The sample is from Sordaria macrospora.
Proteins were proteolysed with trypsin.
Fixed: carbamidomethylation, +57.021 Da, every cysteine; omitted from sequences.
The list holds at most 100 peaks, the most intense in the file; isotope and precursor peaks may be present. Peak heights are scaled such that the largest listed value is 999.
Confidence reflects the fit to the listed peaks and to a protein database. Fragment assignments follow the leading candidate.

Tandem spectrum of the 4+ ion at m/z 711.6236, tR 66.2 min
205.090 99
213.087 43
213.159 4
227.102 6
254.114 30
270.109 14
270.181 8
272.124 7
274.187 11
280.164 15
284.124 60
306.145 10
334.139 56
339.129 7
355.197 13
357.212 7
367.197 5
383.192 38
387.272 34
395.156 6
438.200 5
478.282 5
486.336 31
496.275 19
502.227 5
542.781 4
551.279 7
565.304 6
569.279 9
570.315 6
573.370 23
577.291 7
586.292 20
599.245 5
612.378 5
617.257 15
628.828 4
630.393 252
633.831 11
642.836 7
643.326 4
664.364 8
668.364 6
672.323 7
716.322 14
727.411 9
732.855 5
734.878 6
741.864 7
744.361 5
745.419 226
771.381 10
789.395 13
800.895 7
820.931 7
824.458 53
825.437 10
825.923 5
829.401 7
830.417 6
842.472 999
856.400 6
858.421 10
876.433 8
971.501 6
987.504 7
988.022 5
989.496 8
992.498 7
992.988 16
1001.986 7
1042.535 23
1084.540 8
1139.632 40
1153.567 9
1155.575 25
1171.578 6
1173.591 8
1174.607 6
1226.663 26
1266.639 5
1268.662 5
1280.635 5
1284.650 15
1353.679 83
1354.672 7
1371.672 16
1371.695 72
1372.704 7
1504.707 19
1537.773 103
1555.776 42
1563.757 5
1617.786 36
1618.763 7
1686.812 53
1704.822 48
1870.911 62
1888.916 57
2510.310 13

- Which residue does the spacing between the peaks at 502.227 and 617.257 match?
  The match is aspartate (D): gap 115.030, residue mass 115.027.

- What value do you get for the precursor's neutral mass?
  Multiplying (m/z − 1.00728) by 4 gives a neutral mass of 2842.465 Da.

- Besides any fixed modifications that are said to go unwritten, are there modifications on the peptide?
  Negative.

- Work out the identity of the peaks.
  213.09 int(PD), 213.16 int(VL), 227.10 int(EP), 254.11 int(SPS-H2O), 270.11 int(PDG), 272.12 int(SPS), 274.19 y(2), 284.12 int(GEP), 306.15 a(3), 334.14 b(3), 357.21 int(GSVL), 383.19 int(PADV), 387.27 y(3), 478.28 y(9)++, 486.34 y(4), 496.28 int(PADVL), 502.23 b(5), 570.32 y(11)++, 573.37 y(5), 599.25 b(6)-H2O, 612.38 y(6)-H2O, 617.26 b(6), 630.39 y(6), 716.32 b(7), 727.41 y(7)-H2O, 745.42 y(7), 800.90 b(15)-NH3++, 824.46 y(8)-H2O, 825.44 y(8)-NH3, 829.40 b(8), 842.47 y(8), 992.50 b(19)-H2O++, 992.99 b(19)-NH3++, 1139.63 y(11), 1226.66 y(12), 1280.64 b(12), 1504.71 b(14), 1617.79 b(15), 1686.81 b(16)-H2O, 1704.82 b(16), 1870.91 b(18)-H2O, 1888.92 b(18), 2510.31 y(24)

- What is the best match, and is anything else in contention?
  FGEPADVLSVHQHSISPSLPDGSVLVR (almost certain, 99%)

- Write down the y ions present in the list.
  y2, y3, y4, y5, y6, y7, y8, y9, y11, y12 and y24.

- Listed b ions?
  b3, b5, b6, b7, b8, b12, b14, b15, b16 and b18.

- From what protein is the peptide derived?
  enoyl-[acyl-carrier-protein] reductase (SMACR_01336, A0A8S8ZWC3), residues 67 to 93.

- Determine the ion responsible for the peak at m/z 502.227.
  The ion b(5) accounts for m/z 502.227: the first 5 residues (FGEPA), charge 1+.